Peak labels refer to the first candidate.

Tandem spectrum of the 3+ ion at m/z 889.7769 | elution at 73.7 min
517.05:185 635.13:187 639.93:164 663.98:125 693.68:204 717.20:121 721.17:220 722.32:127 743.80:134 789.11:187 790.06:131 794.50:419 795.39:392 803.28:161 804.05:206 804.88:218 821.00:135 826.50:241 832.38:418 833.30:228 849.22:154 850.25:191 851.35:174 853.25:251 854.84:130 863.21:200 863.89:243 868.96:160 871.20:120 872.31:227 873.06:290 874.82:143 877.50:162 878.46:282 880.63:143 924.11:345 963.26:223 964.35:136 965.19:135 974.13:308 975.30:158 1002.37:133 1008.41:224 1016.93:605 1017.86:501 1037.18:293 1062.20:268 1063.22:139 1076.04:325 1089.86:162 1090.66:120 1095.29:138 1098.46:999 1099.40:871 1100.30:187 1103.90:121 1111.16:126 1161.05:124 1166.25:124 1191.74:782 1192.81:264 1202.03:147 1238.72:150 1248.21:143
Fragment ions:
517.05 y5
721.17 y7
849.22 y8
963.26 y9
1062.20 y10
924.11 y17²⁺
1016.93 y18²⁺
1098.46 y19²⁺
1191.74 y20²⁺
1248.21 y21²⁺
832.38 y21³⁺
635.13 b5
974.13 b16²⁺
1002.37 b17²⁺
1076.04 b18²⁺
794.50 y20³⁺ or b13-H2O²⁺
803.28 b13²⁺ or b6-H2O
722.32 y7 M+1
964.35 y9 M+1
1063.22 y10 M+1
Rank 1: TALWYWM(ox)TNVHSVVNQGFGATIR
Est. probability: 99%
Lower-ranked matches: nothing close
Chemical formula: C122H179N33O33S | Error: +0.9 ppm | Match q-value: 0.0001 | Neutral mass: 2666.309 Da

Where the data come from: Untargeted LC-MS runs of samples labelled Opuntia (prickly pear cactus), in two groups coded E and EndoR that were acquired on different occasions. Digestion of the proteins employed trypsin. These are CID spectra. Fragments were measured at unit resolution, so match them within 0.5 m/z.